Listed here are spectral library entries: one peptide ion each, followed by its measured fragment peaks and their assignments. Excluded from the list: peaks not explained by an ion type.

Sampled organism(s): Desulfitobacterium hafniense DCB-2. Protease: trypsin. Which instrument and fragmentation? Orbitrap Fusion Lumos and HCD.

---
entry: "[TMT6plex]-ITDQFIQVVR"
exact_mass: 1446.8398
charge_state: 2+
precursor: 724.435
moz: [101.072,120.082,158.094,175.120,230.172,315.263,343.258,345.144,389.221,444.306,559.334,687.394,806.467,834.463,889.533,947.549,1004.560,1075.608,1105.608]
rel: [7,25,10,43,100,19,24,13,11,11,38,50,17,73,72,32,16,28,47]
ion: ["imm Q","imm F","y1-NH3","y1","whole tag","a1","b1","internal-TDQ","internal-QFI","b2","b3","b4","a5","b5","y7","b6","y8","b7","y9"]
How sure: near certain

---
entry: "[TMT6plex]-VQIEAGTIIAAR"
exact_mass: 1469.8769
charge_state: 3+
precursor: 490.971
moz: [102.056,158.094,175.121,229.132,230.173,246.159,300.170,301.247,317.197,329.242,429.307,430.282,457.303,542.393,543.367,570.388,644.415,671.436,683.426,699.431,701.437,754.464,770.469,772.475,827.491,883.508,901.521,910.528,928.539]
rel: [13,8,29,8,17,6,8,8,25,27,6,56,100,14,19,42,8,7,9,42,22,14,10,23,12,6,5,10,6]
ion: ["imm E","y1-NH3","y1","y2-NH3","whole tag","y2","y3-NH3","a1","y3","b1","a2","y4","b2","a3","y5","b3","y6","a4","y7-H2O","b4","y7","y8-H2O","b5","y8","b6","y9-H2O","y9","b7-H2O","b7"]
How sure: near certain

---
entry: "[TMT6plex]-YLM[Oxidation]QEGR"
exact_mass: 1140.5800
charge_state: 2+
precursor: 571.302
moz: [112.088,136.077,158.094,175.120,215.116,230.172,232.142,365.242,393.237,472.219,478.327,489.246,506.322,539.303,589.360,653.358,685.367,717.418,846.461]
rel: [4,5,14,19,9,33,24,25,16,5,10,3,15,100,10,3,10,8,9]
ion: ["imm R-NH3","imm Y","y1-NH3","y1","y2-NH3","whole tag","y2","a1","b1","y4-NH3","a2","y4","b2","p-CH4SO^2","b3-CH4SO","b3","y6-CH4SO","b4-CH4SO","b5-CH4SO"]
How sure: near certain

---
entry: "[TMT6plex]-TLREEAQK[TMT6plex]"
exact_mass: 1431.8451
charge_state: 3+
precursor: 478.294
moz: [102.056,230.173,300.709,331.222,356.717,376.280,429.753,444.308,487.314,504.341,529.302,551.832,575.379,583.384,704.423,712.428,833.466,841.472,912.510]
rel: [24,100,22,31,10,79,28,34,41,55,13,9,59,52,20,50,17,34,11]
ion: ["imm E","whole tag","b3^2","b1","b4-NH3^2","y1","b5^2","b2","y2-NH3","y2","b7^2","y7^2","y3","b3-NH3","y4","b4-NH3","y5","b5-NH3","b6-NH3"]
How sure: near certain

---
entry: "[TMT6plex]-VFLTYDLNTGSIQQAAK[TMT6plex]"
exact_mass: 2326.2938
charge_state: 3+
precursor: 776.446
moz: [136.077,198.089,216.100,230.172,257.126,279.100,301.247,329.242,376.280,380.149,447.317,476.313,518.356,589.397,629.387,646.416,672.435,690.446,757.445,774.474,853.510,968.537,1031.611,1081.624,1195.670]
rel: [19,6,12,63,6,10,6,21,47,7,51,31,37,29,9,27,20,44,12,27,8,100,10,19,12]
ion: ["imm Y","internal-NT-H2O","internal-NT","whole tag","internal-QQ","internal-YD","a1","b1","y1","internal-TYD","y2","b2","y3","b3","y4-NH3","y4","b4-H2O","b4","y5-NH3","y5","b5","b6","y8","b7","b8"]
How sure: near certain